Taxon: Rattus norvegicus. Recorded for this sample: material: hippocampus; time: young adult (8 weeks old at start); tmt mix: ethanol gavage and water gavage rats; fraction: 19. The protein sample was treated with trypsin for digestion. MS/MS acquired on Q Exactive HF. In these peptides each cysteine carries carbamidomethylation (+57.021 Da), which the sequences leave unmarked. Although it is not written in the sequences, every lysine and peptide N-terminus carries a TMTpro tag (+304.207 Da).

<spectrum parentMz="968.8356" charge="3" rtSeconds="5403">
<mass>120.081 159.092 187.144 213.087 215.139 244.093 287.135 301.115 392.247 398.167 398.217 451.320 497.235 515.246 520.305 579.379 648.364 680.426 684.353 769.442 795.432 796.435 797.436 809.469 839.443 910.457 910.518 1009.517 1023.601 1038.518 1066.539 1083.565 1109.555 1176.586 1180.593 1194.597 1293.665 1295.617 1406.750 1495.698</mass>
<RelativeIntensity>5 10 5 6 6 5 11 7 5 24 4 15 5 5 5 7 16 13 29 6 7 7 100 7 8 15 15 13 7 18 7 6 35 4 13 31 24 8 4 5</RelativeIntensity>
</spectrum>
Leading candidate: SQQFDQAADAELSWITETQK (firm, 99%)
Modified residues: only the fixed ones
Share of listed intensity explained: 44%
Identified fragments: imm F at 120.081, imm W at 159.092, internal IT-CO at 187.144, internal IT at 215.139, internal DQ at 244.093, b1 at 392.247, y1 at 451.320, b2 at 520.305, y2 at 579.379, b3 at 648.364, y3 at 680.426, b4 at 795.432, y11-H2O^2+ at 796.435, y4 at 809.469, b5 at 910.457, y5 at 910.518, y6 at 1023.601, b6 at 1038.518, b7 at 1109.555, b8 at 1180.593, b9 at 1295.617, b11 at 1495.698